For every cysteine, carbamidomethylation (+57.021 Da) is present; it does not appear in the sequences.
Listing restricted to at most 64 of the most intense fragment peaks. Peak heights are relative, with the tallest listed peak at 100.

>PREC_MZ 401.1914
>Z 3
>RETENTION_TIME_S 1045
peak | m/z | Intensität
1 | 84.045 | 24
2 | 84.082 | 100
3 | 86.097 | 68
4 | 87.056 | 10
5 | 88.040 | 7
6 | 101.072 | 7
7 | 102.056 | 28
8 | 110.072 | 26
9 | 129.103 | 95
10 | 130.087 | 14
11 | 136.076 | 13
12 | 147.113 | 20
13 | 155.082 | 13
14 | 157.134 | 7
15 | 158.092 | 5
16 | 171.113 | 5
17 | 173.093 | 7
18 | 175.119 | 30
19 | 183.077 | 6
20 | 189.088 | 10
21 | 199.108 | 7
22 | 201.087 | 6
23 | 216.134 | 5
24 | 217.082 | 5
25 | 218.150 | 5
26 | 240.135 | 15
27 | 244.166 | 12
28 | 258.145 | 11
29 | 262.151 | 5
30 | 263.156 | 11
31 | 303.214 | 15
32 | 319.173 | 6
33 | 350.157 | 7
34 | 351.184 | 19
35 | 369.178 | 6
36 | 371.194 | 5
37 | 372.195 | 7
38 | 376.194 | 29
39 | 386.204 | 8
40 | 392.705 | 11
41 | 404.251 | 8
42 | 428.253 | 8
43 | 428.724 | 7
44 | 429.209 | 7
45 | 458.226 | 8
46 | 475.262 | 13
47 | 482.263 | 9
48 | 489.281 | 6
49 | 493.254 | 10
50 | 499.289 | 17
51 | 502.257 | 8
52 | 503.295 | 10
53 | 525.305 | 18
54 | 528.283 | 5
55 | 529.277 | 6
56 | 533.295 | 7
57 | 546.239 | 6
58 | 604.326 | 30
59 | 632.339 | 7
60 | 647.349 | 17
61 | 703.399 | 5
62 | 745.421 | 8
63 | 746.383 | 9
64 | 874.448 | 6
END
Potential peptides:
1. NSDTHGTLGSGR, probability 0.99
Formula: C46H76N18O20; Precursor mass error: +3.4 ppm; Explained intensity: 26%; Backbone bonds with an ion: 6 of 11; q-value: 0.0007; Species: Mus musculus; Precursor neutral mass: 1200.552 Da
What each peak is: immonium L/I = 86.10 | y1+ = 175.12 | y4+ = 376.19 | immonium H = 110.07 | y7+ = 647.35 | int LGS-H2O = 240.14 | int LGS = 258.15 | y8++ = 392.71 | a1+ = 87.06 | immonium D = 88.04 | y3+ = 319.17 | y5+ = 489.28 | y1-NH3+ = 158.09

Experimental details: organism=Mus musculus. Protein cleavage by trypsin. Note that the data were acquired on Q Exactive Plus with HCD fragmentation.